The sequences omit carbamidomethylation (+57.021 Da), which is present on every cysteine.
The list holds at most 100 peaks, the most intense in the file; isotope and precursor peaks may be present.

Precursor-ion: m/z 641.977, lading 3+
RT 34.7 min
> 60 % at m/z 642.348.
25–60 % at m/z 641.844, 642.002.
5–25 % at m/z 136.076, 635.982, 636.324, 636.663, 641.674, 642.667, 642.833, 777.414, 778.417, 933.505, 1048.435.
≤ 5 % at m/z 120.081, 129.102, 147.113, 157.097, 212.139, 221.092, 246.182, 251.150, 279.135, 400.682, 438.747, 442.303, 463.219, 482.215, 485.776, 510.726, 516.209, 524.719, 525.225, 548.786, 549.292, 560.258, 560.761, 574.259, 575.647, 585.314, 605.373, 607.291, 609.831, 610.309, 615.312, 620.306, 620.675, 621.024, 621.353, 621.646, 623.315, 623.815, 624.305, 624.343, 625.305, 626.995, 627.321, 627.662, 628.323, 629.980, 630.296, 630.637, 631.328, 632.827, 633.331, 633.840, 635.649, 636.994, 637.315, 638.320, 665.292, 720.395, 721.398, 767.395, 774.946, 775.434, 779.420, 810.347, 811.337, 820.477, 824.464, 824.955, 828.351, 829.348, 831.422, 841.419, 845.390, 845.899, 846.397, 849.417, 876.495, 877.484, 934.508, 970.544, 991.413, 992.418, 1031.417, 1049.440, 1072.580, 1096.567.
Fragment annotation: 129.102 y1-H2O | 136.076 imm Y | 147.113 y1 | 157.097 int. GV | 221.092 int. YG | 246.182 y2 | 438.747 y8++ | 442.303 y4 | 516.209 b9-NH3++ | 524.719 b9++ | 525.225 b9++ 13C | 548.786 y10++ | 549.292 y10++ 13C | 574.259 b10++ | 605.373 y5 | 635.982 prec-H2O+++ | 665.292 b6 | 720.395 y6 | 721.398 y6 13C | 777.414 y7 | 778.417 y7 13C | 779.420 y7 13C2 | 810.347 b7-H2O | 811.337 b7-NH3 | 828.351 b7 | 829.348 b7 13C | 876.495 y8 | 933.505 y9 | 934.508 y9 13C | 991.413 b8 | 992.418 b8 13C | 1031.417 b9-NH3 | 1048.435 b9 | 1049.440 b9 13C | 1096.567 y10
Rank 1: DKNYGSYYGVGDYPVVK
Match confidence: 99%
Mods: none; Intensity explained: 25%; Bonds covered: 10 of 16; Observed mass: 1922.909 Da; Order not shown by the fragments: D1-S6, P14-V15

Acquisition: Experimental condition: run type: standard. Fragmentation: HCD. Material: synthetic peptides.